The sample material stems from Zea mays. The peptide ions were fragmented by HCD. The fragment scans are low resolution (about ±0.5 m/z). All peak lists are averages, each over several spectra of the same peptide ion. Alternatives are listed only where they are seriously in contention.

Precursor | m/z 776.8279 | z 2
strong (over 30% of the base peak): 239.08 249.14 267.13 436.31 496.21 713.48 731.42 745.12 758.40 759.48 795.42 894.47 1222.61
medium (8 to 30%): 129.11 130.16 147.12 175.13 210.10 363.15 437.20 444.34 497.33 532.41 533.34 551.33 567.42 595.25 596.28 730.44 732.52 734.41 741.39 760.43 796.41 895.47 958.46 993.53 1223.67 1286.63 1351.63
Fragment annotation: 175.13 [y1] | 239.08 [a2] | 249.14 [b2-H2O] | 267.13 [b2] | 363.15 [b3-H2O] | 436.31 [y4] | 437.20 [y4 isotope] | 496.21 [b4] | 497.33 [b4 isotope] | 551.33 [y5] | 567.42 [a5] | 595.25 [b5] | 741.39 [b6-NH3] | 758.40 [b6] | 795.42 [y7] | 796.41 [y7 isotope] | 958.46 [y8] | 1286.63 [y11]
Matches:
1. HENDVYPM(+15.99)N(+0.98)GGFR (confidence 99%)
PTMs: oxidation on M8 and deamidation on N9; Elemental formula: C66H93N19O23S; Bonds covered: 7 of 12; Order taken from the database: H1-E2, N3-D4, P7-M8, G10-F12